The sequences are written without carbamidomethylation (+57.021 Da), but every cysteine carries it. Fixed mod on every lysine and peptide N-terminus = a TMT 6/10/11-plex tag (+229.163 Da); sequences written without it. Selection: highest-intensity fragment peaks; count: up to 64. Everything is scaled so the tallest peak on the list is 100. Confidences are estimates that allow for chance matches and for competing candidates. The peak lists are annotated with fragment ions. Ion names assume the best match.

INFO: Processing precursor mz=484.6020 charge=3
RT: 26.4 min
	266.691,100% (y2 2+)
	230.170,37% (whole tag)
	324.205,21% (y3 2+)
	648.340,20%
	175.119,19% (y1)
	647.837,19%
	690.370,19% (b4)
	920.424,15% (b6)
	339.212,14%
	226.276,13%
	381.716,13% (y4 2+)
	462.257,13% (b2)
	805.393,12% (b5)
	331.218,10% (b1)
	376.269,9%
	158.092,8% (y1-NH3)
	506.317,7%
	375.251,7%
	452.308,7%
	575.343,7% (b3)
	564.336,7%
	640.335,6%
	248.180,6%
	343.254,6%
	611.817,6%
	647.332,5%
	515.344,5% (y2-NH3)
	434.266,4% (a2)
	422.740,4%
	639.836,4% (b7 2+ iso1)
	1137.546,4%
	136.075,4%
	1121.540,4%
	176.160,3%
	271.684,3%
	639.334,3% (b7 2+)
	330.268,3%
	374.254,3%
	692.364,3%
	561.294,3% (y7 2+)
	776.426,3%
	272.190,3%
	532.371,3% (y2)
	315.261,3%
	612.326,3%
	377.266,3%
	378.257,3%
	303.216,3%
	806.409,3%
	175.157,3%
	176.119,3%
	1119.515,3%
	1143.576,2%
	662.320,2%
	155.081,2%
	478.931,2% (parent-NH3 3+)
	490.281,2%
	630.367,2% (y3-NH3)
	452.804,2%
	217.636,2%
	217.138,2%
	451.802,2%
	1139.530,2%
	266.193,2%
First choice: TMLDDDKR
Chance of being right: 0.99
Close rivals: n/a
Explained intensity: 58%
Bond coverage: 7 of 7
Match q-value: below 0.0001
From protein: Claspin (CLSPN, Q9HAW4)
Location: 1105-1112
Protein's organism: Homo sapiens
Residues whose order the peaks leave open: none

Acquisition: Sample organism: Homo sapiens. Sample conditions: strain: SaOS-2; material: osteosarcoma cells; tmt mix: MST4 overexpression and empty vector control, three replicates each. The digestion used trypsin. Instrument used: Orbitrap Fusion. Fragmentation used: HCD.